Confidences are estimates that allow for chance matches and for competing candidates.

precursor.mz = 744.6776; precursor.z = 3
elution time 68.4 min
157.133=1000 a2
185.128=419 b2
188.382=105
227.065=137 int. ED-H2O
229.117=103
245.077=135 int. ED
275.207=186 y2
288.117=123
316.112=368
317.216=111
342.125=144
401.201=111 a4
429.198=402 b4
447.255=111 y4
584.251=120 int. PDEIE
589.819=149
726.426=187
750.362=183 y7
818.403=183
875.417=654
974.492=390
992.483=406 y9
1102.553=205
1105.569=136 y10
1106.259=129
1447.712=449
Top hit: AIEDEGGNPDEIEITSDGN(deam)KK, probability 90%
Mods: deamidation on N19; Monoisotopic mass: 2231.0077 Da; Precursor error: +1.5 ppm; Bonds covered: 7 of 20; Measured neutral mass: 2231.011 Da

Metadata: The study covers Macaca mulatta and Rattus norvegicus. Conditions of this sample: material: dorsolateral prefrontal cortex; time: 7 years of age; age group: young; extract: heat-stable fraction, total lysate (unenriched). Peptides were generated by digestion with trypsin. MS instrument: Q Exactive.